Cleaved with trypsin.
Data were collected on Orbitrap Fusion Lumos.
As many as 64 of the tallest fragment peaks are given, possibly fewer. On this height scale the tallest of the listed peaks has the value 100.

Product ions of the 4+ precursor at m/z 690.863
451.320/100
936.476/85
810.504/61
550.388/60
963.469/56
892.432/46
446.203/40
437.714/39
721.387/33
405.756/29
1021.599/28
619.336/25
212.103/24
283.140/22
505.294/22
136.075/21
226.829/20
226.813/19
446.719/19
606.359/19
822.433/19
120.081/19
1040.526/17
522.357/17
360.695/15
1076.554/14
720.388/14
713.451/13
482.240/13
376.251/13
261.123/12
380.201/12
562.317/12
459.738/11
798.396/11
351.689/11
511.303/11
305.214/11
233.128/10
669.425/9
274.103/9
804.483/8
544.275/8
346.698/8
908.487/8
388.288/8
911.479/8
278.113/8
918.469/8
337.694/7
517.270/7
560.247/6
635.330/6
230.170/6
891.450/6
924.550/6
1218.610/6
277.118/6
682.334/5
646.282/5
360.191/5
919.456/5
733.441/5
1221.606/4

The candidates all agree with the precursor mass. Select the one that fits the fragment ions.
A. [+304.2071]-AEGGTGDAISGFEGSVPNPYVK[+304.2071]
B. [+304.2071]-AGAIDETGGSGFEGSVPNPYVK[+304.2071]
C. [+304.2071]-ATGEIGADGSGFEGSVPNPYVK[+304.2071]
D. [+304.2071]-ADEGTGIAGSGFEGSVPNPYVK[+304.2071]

[+304.2071]-AEGGTGDAISGFEGSVPNPYVK[+304.2071], candidate A. Ion types: b and y; matched: 16 for A, 10 for B, 10 for C and 10 for D.

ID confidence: 0.99
Ions assigned:
451.320 → y1
810.504 → y4
550.388 → y2
963.469 → b8
892.432 → b7
405.756 → y4^2+
1021.599 → y6
619.336 → b4
212.103 → int. PN
505.294 → b2
136.075 → immonium Y
120.081 → immonium F
1076.554 → b9
720.388 → b5
713.451 → y3
376.251 → b1
261.123 → int. PY
562.317 → b3
511.303 → y6^2+
305.214 → tag ion
233.128 → int. PY-CO
274.103 → int. TGD
924.550 → y5
277.118 → int. FE
360.191 → int. PYV
Looks chimeric with: [+304.2071]-NDTYLEYEAFAK[+304.2071] (3+), giving y2 522.357, b3 635.330, y3 669.425, b4 798.396, b5 911.479, b6 1040.526